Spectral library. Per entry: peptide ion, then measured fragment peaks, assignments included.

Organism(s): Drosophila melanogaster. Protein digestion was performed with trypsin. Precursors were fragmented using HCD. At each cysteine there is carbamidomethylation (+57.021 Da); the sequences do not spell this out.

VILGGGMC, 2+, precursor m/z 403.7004
104.054;1053 "Imm-M"
110.072;471
116.017;728
120.081;307
127.087;325
129.103;588
133.044;2837 "Imm-C(cam)"
134.028;198
136.076;183
143.082;240
143.118;231
144.012;160
147.113;121
155.082;166
157.098;600
162.023;2844
171.113;191
171.150;164
172.072;299 "internal GGG"
175.120;304
179.049;10000 "y1"
185.166;4482 "a2"
189.124;246
195.088;119
199.145;180
209.130;231
210.460;629
210.472;493
210.482;160
212.104;158
213.161;2146 "b2"
223.181;564
225.161;120
227.115;1197
228.136;165 "internal LGG"
240.135;188
243.146;262
246.092;151 "internal GGM"
251.152;255
251.176;654
257.161;215
266.151;116
271.141;491
275.118;395
281.223;193
285.157;729 "internal LGGG"
288.204;276
302.184;284
303.113;914 "internal GGGM"
303.404;246
310.090;876 "y2"
323.173;161
325.189;178
325.685;940
326.184;1533
326.245;129 "b3"
339.204;291
340.199;1521
342.215;137
353.220;127
356.231;590
364.261;216
365.196;214
367.112;211 "y3"
371.176;323
374.188;128
384.225;1140
388.203;555
393.227;211
398.242;166
416.198;645
421.282;128
424.135;160 "y4"
434.252;185
439.268;505
442.250;138
452.289;341
453.286;157
462.246;229
469.315;643 "a6"
470.245;260
478.306;124
481.156;151 "y5"
487.273;224
491.274;354
497.310;428 "b6"
502.245;130
515.267;245
519.270;847
537.282;129
552.354;191
553.312;784
576.232;121
576.292;210
581.289;668
594.241;333 "y6"
650.365;795
689.377;157
694.335;230
707.386;1514
Estimated confidence: 99%